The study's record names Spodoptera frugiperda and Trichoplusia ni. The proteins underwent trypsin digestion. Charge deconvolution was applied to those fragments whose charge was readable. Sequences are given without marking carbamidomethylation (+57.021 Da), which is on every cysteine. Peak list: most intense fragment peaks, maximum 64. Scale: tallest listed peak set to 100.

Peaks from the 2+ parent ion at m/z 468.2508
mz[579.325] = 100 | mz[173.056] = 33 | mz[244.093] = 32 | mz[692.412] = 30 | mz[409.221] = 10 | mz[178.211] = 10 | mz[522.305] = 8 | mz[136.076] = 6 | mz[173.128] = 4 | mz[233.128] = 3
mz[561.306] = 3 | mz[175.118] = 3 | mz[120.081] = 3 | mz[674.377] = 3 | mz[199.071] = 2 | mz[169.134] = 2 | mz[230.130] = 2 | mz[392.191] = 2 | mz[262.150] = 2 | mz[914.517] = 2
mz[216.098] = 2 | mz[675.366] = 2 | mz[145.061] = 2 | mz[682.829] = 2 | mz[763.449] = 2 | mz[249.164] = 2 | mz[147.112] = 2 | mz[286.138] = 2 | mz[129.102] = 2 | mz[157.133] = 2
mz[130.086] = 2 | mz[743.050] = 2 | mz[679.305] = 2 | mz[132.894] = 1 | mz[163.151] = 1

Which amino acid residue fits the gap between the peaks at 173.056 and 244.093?
That is a gap of 71.037, so it matches alanine (A) (residue mass 71.037).

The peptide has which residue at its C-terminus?
Residue: arginine (R).

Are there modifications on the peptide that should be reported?
The answer is no.

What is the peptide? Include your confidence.
DGAIGLFSR
Confidence in the match: very strong
Close rivals: none found

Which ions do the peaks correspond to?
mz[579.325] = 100 y5 | mz[173.056] = 33 b2 | mz[244.093] = 32 b3 | mz[692.412] = 30 y6 | mz[409.221] = 10 y3 | mz[178.211] = 10 none | mz[522.305] = 8 y4 | mz[136.076] = 6 none | mz[173.128] = 4 none | mz[233.128] = 3 none
mz[561.306] = 3 none | mz[175.118] = 3 y1 | mz[120.081] = 3 Imm-F | mz[674.377] = 3 none | mz[199.071] = 2 none | mz[169.134] = 2 none | mz[230.130] = 2 none | mz[392.191] = 2 y3-NH3 | mz[262.150] = 2 y2 | mz[914.517] = 2 none
mz[216.098] = 2 a3 | mz[675.366] = 2 none | mz[145.061] = 2 a2 | mz[682.829] = 2 none | mz[763.449] = 2 y7 | mz[249.164] = 2 none | mz[147.112] = 2 none | mz[286.138] = 2 none | mz[129.102] = 2 none | mz[157.133] = 2 none
mz[130.086] = 2 none | mz[743.050] = 2 none | mz[679.305] = 2 none | mz[132.894] = 1 none | mz[163.151] = 1 none

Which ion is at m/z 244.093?
Ion b3 is the peak at m/z 244.093: the first 3 residues (DGA), charge 1+.

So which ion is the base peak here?
That's y5 at m/z 579.325, in other words the last 5 residues (GLFSR), charge 1+.

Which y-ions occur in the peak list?
y1, y2, y3, y4, y5, y6 and y7.